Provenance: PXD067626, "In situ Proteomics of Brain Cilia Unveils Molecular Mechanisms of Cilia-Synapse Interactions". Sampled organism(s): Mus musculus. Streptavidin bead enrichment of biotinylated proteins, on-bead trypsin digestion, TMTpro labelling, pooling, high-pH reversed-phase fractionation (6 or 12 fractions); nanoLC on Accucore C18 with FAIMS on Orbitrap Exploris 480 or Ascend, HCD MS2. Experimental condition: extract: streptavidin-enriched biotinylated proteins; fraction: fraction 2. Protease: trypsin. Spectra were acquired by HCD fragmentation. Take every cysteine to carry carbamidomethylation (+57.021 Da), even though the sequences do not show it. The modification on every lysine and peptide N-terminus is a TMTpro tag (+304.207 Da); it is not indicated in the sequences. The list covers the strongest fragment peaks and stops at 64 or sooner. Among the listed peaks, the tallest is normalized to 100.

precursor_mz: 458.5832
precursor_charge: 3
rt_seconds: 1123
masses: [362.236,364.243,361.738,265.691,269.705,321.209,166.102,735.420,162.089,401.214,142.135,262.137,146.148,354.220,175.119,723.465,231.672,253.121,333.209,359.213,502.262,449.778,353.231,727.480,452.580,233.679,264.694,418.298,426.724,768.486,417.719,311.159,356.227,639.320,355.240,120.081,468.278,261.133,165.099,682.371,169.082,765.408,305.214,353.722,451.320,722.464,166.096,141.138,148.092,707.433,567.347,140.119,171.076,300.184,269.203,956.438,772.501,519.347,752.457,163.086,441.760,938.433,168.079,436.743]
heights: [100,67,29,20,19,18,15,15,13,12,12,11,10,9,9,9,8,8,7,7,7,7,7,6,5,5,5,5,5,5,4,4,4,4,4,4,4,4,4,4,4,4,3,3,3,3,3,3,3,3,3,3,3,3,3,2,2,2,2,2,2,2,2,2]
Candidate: LTTDHTPER
Confidence: good
Modified residues: only the fixed ones | Mass error: +0.5 ppm | Matched intensity: 13% | Bonds covered: 6 of 8 | From protein: Protein phosphatase Mn(2+)-dependent 1K (Ppm1k, Q8BXN7) | Species: Mus musculus | Observed mass: 1372.728 Da | Order taken from the database: T3-D4, P7-E8
Identified fragments: b4 = 735.420, y3 = 401.214, y1 = 175.119, y4 = 502.262, p-H2O+++ = 452.580, b1 = 418.298, y5-H2O++ = 311.159, y5 = 639.320, tag ion = 305.214, y8 = 956.438, b2 = 519.347, y8-H2O = 938.433, b5++ = 436.743